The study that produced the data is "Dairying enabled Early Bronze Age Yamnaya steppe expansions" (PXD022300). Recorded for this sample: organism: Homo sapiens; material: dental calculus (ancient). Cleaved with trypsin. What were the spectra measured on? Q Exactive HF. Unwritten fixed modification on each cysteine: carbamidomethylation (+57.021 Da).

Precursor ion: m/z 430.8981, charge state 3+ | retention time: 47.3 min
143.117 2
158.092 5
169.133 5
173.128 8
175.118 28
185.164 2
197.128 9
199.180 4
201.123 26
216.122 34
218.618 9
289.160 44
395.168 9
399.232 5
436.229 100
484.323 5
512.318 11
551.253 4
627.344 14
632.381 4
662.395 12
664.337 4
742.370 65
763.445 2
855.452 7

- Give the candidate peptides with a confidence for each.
  LRELDDIFGGR
Est. probability: 99%

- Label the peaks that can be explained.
  436.23 → y4
742.37 → b6
289.16 → y3
175.12 → y1
627.34 → b5
512.32 → b4
218.62 → y4^2
855.45 → b7
158.09 → y1-NH3
484.32 → a4
399.23 → b3
664.34 → y6